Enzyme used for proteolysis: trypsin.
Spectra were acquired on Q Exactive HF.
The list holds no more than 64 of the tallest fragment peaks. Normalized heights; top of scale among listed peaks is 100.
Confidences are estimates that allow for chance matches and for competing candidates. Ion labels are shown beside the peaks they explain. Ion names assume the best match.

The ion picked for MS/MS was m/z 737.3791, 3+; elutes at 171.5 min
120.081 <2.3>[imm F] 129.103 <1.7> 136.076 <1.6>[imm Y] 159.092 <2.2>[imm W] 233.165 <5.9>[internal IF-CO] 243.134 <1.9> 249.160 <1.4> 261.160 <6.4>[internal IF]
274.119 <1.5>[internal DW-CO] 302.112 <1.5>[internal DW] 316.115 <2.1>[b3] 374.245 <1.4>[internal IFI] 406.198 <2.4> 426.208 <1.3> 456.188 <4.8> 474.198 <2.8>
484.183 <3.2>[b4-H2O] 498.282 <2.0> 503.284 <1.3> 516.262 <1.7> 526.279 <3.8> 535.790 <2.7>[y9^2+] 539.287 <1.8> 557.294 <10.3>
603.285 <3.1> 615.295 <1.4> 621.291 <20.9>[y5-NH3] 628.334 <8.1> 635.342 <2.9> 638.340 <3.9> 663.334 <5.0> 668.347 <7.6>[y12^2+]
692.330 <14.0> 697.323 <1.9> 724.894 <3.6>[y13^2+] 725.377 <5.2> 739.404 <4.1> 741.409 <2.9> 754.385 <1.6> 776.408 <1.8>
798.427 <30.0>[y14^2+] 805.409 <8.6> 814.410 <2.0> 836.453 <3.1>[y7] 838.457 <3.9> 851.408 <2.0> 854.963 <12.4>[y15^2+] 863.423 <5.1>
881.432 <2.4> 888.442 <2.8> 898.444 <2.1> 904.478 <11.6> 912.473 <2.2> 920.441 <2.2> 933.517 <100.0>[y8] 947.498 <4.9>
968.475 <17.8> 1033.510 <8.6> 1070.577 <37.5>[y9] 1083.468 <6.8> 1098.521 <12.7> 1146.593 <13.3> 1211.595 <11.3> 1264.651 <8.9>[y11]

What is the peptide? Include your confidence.
EADWIFIAGHHPVVNYSVR
Probability: 0.99
Not ruled out: -

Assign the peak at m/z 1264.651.
The peak at m/z 1264.651 is y11: the last 11 residues (GHHPVVNYSVR), charge 1+.